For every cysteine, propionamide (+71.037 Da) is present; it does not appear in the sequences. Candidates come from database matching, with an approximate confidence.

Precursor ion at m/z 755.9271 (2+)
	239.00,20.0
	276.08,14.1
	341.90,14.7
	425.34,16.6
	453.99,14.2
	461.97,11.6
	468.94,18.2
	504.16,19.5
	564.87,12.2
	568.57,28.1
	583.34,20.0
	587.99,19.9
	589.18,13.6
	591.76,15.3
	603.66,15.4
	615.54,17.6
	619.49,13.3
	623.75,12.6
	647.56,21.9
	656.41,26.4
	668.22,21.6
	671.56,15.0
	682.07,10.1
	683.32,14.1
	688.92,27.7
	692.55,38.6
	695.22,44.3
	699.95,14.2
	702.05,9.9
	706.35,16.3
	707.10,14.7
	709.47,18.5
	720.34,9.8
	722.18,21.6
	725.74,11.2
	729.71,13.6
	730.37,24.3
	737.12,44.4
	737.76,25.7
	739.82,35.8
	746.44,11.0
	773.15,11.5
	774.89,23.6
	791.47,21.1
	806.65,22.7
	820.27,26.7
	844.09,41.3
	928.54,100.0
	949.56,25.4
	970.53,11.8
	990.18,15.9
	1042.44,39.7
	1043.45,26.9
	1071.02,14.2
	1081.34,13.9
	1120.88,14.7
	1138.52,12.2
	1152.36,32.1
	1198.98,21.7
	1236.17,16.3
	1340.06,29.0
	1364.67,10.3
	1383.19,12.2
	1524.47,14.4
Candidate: VAGIKNPLVDLDEK
How sure: near certain, 99%
Mods: none | Elemental formula: C67H115N17O22 | Precursor mass error: -0.4 ppm | Intensity explained: 19% | Bonds covered: 7 of 13 | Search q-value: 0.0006 | Measured neutral mass: 1509.840 Da
Assignments: [(276.08, "y(2)"), (504.16, "y(4)"), (583.34, "b(6)"), (619.49, "y(5)"), (706.35, "y(13)^2"), (928.54, "y(8)"), (1042.44, "y(9)"), (1043.45, "y(9) isotope"), (1364.67, "b(13)")]

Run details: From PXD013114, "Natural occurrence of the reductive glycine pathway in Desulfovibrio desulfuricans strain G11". Derived from Desulfovibrio falkowii. The sample: strain: G11 (DSM 7057); material: cells; medium: heterotrophic (acetate/H2/CO2/sulphate); time: late exponential phase. Enzyme used for proteolysis: trypsin. Instrument: LTQ Orbitrap; fragmentation: CID. Low-resolution MS/MS; allow 0.5 m/z on fragment masses.